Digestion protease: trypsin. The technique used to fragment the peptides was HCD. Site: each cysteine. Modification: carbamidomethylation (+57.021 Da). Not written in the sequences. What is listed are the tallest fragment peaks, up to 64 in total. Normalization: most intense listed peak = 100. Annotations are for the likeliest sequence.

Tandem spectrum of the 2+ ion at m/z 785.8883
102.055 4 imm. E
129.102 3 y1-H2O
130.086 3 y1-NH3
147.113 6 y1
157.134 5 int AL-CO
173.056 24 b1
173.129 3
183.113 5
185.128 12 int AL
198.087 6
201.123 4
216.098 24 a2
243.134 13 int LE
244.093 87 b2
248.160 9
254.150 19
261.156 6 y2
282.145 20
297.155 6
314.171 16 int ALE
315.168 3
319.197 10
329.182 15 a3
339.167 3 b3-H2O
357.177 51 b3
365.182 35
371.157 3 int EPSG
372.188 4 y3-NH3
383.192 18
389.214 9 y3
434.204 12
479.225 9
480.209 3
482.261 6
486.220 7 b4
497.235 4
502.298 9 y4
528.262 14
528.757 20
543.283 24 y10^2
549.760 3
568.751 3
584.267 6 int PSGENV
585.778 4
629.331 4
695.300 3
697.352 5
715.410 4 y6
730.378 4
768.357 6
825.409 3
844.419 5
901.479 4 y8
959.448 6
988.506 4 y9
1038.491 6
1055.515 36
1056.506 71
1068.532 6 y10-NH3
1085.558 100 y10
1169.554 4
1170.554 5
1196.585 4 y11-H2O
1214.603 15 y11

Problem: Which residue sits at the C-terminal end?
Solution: Residue: lysine (K).

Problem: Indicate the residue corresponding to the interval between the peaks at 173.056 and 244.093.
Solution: The observed gap, 71.037, agrees with the residue mass of alanine (A), 71.037.

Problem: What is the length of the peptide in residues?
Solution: The peptide is 14 residues long.

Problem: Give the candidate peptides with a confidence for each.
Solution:
#1 [Carbamyl]-EALEPSGENVIQNK [99%]

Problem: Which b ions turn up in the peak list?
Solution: b1, b2, b3 and b4.